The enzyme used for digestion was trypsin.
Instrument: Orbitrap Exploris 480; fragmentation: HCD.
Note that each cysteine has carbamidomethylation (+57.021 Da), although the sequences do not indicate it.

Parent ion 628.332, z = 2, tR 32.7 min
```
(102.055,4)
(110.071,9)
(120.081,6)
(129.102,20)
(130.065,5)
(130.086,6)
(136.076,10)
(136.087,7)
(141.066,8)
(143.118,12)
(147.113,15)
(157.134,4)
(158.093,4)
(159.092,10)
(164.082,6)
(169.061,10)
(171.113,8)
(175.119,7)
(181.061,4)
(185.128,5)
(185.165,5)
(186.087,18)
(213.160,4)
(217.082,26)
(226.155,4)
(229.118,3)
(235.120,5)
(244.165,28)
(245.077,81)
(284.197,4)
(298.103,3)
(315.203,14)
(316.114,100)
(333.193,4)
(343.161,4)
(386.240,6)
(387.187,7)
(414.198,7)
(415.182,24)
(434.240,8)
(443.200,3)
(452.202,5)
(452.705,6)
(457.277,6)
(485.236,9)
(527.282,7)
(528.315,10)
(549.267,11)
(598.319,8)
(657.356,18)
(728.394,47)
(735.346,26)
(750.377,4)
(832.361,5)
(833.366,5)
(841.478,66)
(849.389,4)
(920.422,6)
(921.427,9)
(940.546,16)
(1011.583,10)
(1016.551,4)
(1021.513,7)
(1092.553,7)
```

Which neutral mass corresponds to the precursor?
Take the m/z, subtract 1.00728, multiply what remains by 2, and you get 1254.649 Da.

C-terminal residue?
It is lysine (K).

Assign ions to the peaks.
316.114,b3
245.077,b2
841.478,y9
728.394,y8
244.165,y2
217.082,a2
415.182,b4
129.102,y1-H2O
657.356,y7
940.546,y10
147.113,y1
315.203,y3
143.118,int. AV-CO
1011.583,y11
528.315,y6
171.113,int. AV
387.187,a4
386.240,y4
457.277,y5
130.086,y1-NH3
185.128,int. IA
185.165,int. VI-CO
213.160,int. VI
226.155,y2-H2O
157.134,int. IA-CO
343.161,int. AEAA
284.197,int. AVI
102.055,imm E
298.103,b3-H2O

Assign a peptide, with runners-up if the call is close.
DEAVIAEAAAAPK
How sure: confident

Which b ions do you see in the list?
b2, b3 and b4.